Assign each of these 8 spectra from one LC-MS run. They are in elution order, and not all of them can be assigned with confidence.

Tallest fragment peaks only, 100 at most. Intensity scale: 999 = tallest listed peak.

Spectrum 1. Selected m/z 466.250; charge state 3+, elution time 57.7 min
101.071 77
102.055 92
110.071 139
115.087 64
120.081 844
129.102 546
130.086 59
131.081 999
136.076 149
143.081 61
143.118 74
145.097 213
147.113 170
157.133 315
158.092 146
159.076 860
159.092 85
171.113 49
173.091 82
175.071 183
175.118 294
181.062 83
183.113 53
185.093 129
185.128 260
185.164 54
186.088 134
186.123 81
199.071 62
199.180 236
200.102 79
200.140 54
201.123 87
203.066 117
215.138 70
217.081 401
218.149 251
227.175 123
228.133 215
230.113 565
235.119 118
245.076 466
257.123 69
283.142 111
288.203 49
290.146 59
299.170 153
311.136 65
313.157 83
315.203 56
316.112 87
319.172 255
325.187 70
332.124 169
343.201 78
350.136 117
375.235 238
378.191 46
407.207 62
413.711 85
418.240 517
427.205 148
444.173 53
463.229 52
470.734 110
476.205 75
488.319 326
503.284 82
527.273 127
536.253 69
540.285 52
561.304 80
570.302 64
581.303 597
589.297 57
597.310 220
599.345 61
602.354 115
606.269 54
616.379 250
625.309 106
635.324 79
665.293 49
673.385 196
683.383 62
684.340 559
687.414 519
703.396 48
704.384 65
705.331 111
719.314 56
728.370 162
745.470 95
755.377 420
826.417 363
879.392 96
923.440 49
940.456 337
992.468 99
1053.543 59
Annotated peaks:
m/z 175.118: y1
m/z 290.146: y2
m/z 427.205: y3
m/z 540.285: y4
m/z 597.310: y5
m/z 684.340: y6
m/z 755.377: y7
m/z 378.191: y7 2+
m/z 826.417: y8
m/z 413.711: y8 2+
m/z 940.456: y9
m/z 470.734: y9 2+
m/z 1053.543: y10
m/z 527.273: y10 2+
m/z 159.076: b2
m/z 230.113: b3
m/z 343.201: b4
m/z 158.092: y1-NH3
m/z 923.440: y9-NH3
m/z 325.187: b4-H2O
m/z 131.081: a2
m/z 315.203: a4
m/z 257.123: int. NAA
m/z 299.170: int. LNA
m/z 110.071: imm. H
Sequence: SAALLNAASGIHDR at M+1, firm, 99%
Modified residues: none; Taxon: Rhizobium johnstonii; Residues whose order the peaks leave open: S1-A2

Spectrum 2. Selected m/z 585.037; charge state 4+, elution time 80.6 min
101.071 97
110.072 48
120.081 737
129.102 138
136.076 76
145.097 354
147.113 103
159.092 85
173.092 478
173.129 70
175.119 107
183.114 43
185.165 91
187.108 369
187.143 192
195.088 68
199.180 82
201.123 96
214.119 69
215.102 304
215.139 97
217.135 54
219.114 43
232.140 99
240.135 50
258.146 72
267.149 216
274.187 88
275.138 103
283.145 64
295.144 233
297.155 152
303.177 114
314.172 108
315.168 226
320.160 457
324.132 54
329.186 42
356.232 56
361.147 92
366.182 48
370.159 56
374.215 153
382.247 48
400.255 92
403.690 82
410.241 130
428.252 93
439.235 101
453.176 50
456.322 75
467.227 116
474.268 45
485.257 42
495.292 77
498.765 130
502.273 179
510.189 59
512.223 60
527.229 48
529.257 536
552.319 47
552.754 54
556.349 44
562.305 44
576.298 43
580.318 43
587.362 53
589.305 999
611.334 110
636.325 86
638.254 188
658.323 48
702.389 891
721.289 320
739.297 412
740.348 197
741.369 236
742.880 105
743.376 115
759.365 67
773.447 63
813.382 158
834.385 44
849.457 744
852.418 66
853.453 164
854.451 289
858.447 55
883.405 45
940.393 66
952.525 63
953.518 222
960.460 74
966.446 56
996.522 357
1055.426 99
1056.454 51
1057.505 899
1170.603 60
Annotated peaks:
m/z 175.119: y1
m/z 274.187: y2
m/z 474.268: y4
m/z 611.334: y5
m/z 813.382: y7
m/z 960.460: y8
m/z 1057.505: y9
m/z 529.257: y9 2+
m/z 1170.603: y10
m/z 636.325: y11 2+
m/z 742.880: y14 2+
m/z 195.088: b2
m/z 324.132: b3
m/z 453.176: b4
m/z 510.189: b5
m/z 638.254: b6
m/z 739.297: b7
m/z 370.159: b7 2+
m/z 966.446: b10
m/z 721.289: b7-H2O
m/z 361.147: b7-H2O 2+
m/z 834.385: b8-H2O
m/z 214.119: int. GGV
m/z 240.135: int. GVT-H2O
m/z 258.146: int. GVT
m/z 315.168: int. GGVT
m/z 329.186: int. TIGG
m/z 101.071: imm. Q
m/z 110.072: imm. H
m/z 120.081: imm. F
m/z 743.376: y14 2+ isotope
Sequence: GHEEGQTIGGVTLPFSDHAEVR at M+1, firm, 99%
Modified residues: none; Residues whose order the peaks leave open: G1-H2, S16-D17, A19-E20

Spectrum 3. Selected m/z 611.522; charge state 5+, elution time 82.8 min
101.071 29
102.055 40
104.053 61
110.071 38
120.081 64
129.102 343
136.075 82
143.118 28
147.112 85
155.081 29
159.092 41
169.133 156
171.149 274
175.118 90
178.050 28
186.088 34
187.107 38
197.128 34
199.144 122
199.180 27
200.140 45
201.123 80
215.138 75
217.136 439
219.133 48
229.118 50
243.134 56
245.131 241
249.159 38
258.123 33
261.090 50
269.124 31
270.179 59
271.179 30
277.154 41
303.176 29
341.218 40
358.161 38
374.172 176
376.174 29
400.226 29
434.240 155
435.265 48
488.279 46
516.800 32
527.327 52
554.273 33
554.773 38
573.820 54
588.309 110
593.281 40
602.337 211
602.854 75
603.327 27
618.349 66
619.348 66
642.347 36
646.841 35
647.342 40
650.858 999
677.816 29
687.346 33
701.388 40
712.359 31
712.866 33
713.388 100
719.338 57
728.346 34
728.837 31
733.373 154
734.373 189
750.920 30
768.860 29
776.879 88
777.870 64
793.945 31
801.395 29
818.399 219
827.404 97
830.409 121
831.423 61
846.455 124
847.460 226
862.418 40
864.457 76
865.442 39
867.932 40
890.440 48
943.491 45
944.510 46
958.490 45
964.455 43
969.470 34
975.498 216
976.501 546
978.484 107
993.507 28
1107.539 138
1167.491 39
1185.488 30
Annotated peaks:
m/z 175.118: y1
m/z 303.176: y3
m/z 400.226: y4
m/z 435.265: y8 2+
m/z 516.800: y9 2+
m/z 573.820: y10 2+
m/z 602.337: y11 2+
m/z 650.858: y12 2+
m/z 434.240: y12 3+
m/z 750.920: y14 2+
m/z 199.144: b2
m/z 270.179: b3
m/z 341.218: b4
m/z 646.841: b12 2+
m/z 712.359: b13 2+
m/z 776.879: b14 2+
m/z 827.404: b15 2+
m/z 642.347: y12-NH3 2+
m/z 818.399: b15-H2O 2+
m/z 867.932: b16-H2O 2+
m/z 171.149: a2
m/z 269.124: int. PGN
m/z 102.055: imm. E
m/z 104.053: imm. M
m/z 110.071: imm. H
m/z 120.081: imm. F
m/z 136.075: imm. Y
m/z 647.342: b12 2+ isotope
m/z 712.866: b13 2+ isotope
Sequence: VVAAKPDVFNHNMETVPGNYLTVRPGAR at M+1, firm, 99%
Modified residues: none; Residues whose order the peaks leave open: K5-N12, L21-R24, G26-A27

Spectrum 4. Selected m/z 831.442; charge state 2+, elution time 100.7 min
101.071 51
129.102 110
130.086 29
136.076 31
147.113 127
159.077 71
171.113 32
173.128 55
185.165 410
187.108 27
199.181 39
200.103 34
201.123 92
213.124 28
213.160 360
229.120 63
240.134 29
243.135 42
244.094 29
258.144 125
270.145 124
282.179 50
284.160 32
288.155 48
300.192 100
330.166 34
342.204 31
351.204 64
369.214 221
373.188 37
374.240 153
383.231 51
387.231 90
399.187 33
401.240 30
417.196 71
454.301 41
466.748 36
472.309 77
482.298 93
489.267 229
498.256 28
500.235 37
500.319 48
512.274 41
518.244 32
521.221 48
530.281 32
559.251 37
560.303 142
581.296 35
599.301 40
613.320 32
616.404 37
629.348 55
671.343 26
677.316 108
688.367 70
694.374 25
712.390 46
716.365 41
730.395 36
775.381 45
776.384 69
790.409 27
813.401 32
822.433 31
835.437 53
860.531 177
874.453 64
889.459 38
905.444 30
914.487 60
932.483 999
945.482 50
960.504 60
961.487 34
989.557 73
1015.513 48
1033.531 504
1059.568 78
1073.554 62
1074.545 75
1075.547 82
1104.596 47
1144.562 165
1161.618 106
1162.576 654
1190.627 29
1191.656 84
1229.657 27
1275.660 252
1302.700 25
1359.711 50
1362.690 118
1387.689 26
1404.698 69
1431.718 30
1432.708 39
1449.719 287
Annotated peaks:
m/z 147.113: y1
m/z 374.240: y4
m/z 489.267: y5
m/z 560.303: y6
m/z 688.367: y7
m/z 835.437: y8
m/z 932.483: y9
m/z 466.748: y9 2+
m/z 1033.531: y10
m/z 1162.576: y11
m/z 1275.660: y12
m/z 1362.690: y13
m/z 1449.719: y14
m/z 213.160: b2
m/z 300.192: b3
m/z 629.348: b6
m/z 730.395: b7
m/z 129.102: y1-H2O
m/z 130.086: y1-NH3
m/z 671.343: y7-NH3
m/z 1015.513: y10-H2O
m/z 1144.562: y11-H2O
m/z 1431.718: y14-H2O
m/z 1432.708: y14-NH3
m/z 716.365: y14-H2O 2+
m/z 282.179: b3-H2O
m/z 369.214: b4-H2O
m/z 482.298: b5-H2O
m/z 712.390: b7-H2O
m/z 185.165: a2
m/z 822.433: p-H2O 2+
m/z 171.113: int. GL
m/z 173.128: int. LS-CO
m/z 200.103: int. QA
m/z 201.123: int. LS
m/z 243.135: int. IE
m/z 244.094: int. AN[Deamidated]G
m/z 270.145: int. LSS-H2O
m/z 288.155: int. LSS
m/z 330.166: int. SIE
m/z 373.188: int. PFQ
m/z 401.240: int. LSSI
m/z 417.196: int. SSIE
m/z 559.251: int. PFQAN[Deamidated]
m/z 101.071: imm. Q
Sequence: VLSSIETPFQAN[Deamidated]GGLK, firm, 99%
Modified residues: deamidation on N12; Residues whose order the peaks leave open: V1-L2, G13-L15

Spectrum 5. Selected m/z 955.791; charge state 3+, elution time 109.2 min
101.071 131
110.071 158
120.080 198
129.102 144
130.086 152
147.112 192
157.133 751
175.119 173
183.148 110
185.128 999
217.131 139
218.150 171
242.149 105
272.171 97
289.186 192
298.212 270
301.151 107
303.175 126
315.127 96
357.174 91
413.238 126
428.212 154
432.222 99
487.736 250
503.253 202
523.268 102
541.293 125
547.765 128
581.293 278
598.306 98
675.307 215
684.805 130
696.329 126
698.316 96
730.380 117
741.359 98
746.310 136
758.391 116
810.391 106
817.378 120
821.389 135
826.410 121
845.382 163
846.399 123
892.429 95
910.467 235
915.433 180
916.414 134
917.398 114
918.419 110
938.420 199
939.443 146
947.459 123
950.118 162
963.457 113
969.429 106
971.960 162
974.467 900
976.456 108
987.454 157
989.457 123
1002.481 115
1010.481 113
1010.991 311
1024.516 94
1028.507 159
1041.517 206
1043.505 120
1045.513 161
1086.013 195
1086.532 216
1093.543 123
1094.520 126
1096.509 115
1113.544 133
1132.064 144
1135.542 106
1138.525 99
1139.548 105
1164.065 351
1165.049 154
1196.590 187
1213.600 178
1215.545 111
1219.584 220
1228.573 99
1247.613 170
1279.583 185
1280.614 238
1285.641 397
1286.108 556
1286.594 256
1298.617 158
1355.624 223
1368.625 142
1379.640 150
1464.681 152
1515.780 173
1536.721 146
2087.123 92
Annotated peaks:
m/z 147.112: y1
m/z 218.150: y2
m/z 289.186: y3
m/z 581.293: y5
m/z 696.329: y6
m/z 1093.543: y9
m/z 1279.583: y11
m/z 1536.721: y14
m/z 1010.991: y19 2+
m/z 1139.548: y22 2+
m/z 1196.590: y23 2+
m/z 746.310: b7
m/z 845.382: b8
m/z 916.414: b9
m/z 987.454: b10
m/z 129.102: y1-H2O
m/z 130.086: y1-NH3
m/z 939.443: y8-NH3
m/z 817.378: y15-H2O 2+
m/z 1002.481: y19-NH3 2+
m/z 969.429: b10-H2O
m/z 1368.625: b14-H2O
m/z 1215.545: b23-H2O 2+
m/z 217.131: a2
m/z 950.118: p-NH3 3+
m/z 242.149: int. AVA
m/z 110.071: imm. H
m/z 120.080: imm. F
Sequence: FPDNNSAVAALNN[Deamidated]GTVDAHFLDYEAAK, tentative, 45%; FPDNNSAVAALNNGTVDAHFLDYEAAK at M+1, speculative, 35%; FPDNNSAVAALN[Deamidated]NGTVDAHFLDYEAAK, speculative, 5%
The 1 Da shift has two readings: isotope or deamidation.

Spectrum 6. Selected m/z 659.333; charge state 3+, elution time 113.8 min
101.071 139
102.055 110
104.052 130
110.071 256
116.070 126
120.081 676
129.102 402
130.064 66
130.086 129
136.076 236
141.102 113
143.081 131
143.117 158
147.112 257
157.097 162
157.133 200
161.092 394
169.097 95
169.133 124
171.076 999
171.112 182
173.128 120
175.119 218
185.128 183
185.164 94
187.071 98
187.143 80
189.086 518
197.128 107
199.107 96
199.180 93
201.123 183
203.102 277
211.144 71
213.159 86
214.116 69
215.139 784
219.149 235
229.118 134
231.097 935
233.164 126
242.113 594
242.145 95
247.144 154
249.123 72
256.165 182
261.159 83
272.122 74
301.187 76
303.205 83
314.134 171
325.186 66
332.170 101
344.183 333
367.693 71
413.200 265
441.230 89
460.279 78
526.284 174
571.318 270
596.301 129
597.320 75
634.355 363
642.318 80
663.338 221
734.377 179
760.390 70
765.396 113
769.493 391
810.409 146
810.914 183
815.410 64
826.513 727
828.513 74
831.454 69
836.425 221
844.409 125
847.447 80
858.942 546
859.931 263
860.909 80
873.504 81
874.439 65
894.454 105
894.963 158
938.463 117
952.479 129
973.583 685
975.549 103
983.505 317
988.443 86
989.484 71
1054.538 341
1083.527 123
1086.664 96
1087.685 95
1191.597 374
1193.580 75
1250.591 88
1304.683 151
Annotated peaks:
m/z 147.112: y1
m/z 303.205: y3
m/z 634.355: y6
m/z 765.396: y7
m/z 836.425: y8
m/z 983.505: y9
m/z 1054.538: y10
m/z 1191.597: y11
m/z 596.301: y11 2+
m/z 1304.683: y12
m/z 810.409: y15 2+
m/z 858.942: y16 2+
m/z 894.454: y17 2+
m/z 189.086: b2
m/z 129.102: y1-H2O
m/z 130.086: y1-NH3
m/z 171.076: b2-H2O
m/z 242.113: b3-H2O
m/z 1193.580: b12-H2O
m/z 161.092: a2
m/z 314.134: int. PTD
m/z 413.200: int. PTDV
m/z 526.284: int. PTDVI
m/z 104.052: imm. M
m/z 110.071: imm. H
m/z 120.081: imm. F
m/z 810.914: y15 2+ isotope
m/z 894.963: y17 2+ isotope
Sequence: TSAPTDVIHAFAMPSFGVK, firm, 99%
Modified residues: none; Residues whose order the peaks leave open: T1-S2, T5-V7, P14-F16, G17-V18

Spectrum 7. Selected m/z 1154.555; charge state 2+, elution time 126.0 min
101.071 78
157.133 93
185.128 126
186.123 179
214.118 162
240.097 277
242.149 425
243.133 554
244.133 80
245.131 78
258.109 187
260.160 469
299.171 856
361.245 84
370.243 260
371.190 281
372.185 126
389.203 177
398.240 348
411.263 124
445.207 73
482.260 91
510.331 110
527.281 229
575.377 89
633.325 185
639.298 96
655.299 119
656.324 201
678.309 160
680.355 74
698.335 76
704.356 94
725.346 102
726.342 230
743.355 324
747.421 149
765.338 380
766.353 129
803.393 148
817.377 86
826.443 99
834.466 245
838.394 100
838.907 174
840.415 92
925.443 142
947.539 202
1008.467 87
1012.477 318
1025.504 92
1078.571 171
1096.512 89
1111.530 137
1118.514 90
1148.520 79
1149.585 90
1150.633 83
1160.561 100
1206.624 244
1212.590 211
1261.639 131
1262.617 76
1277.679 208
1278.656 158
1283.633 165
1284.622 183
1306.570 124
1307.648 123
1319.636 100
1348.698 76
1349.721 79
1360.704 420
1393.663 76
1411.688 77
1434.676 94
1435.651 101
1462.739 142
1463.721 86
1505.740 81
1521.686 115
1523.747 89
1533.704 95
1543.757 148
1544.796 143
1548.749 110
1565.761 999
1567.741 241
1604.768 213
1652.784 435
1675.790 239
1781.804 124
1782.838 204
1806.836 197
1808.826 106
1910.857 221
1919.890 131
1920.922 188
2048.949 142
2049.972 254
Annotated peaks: none made
Sequence: unassigned

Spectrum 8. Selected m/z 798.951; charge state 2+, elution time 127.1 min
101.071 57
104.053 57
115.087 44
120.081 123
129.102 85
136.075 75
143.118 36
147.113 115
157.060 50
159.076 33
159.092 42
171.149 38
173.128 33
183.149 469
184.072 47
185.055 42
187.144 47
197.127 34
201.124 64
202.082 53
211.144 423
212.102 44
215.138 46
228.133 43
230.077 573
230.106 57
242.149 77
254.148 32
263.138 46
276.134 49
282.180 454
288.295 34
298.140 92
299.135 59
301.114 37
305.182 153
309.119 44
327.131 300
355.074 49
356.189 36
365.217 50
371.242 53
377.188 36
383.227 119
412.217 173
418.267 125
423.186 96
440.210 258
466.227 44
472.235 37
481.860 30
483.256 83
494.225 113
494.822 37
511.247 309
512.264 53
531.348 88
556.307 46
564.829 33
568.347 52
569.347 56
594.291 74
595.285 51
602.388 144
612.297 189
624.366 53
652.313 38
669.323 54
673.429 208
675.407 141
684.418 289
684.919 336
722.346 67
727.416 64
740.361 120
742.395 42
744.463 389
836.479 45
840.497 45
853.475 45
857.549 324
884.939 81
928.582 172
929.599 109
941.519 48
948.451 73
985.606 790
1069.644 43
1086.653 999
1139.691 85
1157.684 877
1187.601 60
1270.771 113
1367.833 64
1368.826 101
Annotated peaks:
m/z 147.113: y1
m/z 305.182: y3
m/z 418.267: y4
m/z 531.348: y5
m/z 602.388: y6
m/z 673.429: y7
m/z 744.463: y8
m/z 857.549: y9
m/z 928.582: y10
m/z 985.606: y11
m/z 1086.653: y12
m/z 1157.684: y13
m/z 1270.771: y14
m/z 1367.833: y15
m/z 684.418: y15 2+
m/z 230.077: b2
m/z 327.131: b3
m/z 440.210: b4
m/z 511.247: b5
m/z 612.297: b6
m/z 669.323: b7
m/z 740.361: b8
m/z 129.102: y1-H2O
m/z 1139.691: y13-H2O
m/z 675.407: y15-H2O 2+
m/z 309.119: b3-H2O
m/z 423.186: b4-NH3
m/z 494.225: b5-NH3
m/z 594.291: b6-H2O
m/z 722.346: b8-H2O
m/z 202.082: a2
m/z 299.135: a3
m/z 412.217: a4
m/z 483.256: a5
m/z 159.076: int. TG
m/z 183.149: int. PL-CO
m/z 211.144: int. PL
m/z 242.149: int. GAI
m/z 282.180: int. PLA
m/z 383.227: int. PLAT
m/z 684.919: y15 2+ isotope
m/z 1368.826: y15 isotope
Sequence: NN[Deamidated]PLATGAIAAALLGTK, fair, 65%; N[Deamidated]NPLATGAIAAALLGTK, speculative, 35%
Localization is not certain.

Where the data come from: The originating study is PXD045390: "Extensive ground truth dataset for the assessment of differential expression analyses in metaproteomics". A ground-truth metaproteomics dataset built to benchmark statistical methods for differential protein abundance. Six microbes were grown in biological quadruplicate under one or two conditions (temperature, light, medium, or closely related strains) and their peptides were mixed at defined ratios into three background matrices (mouse feces, sterile corn root, gnotobiotic mouse feces), giving 13 mixes of different complexity in quadruplicate; pure cultures were also measured. Protease: trypsin. Measured on Orbitrap Exploris 480 (HCD).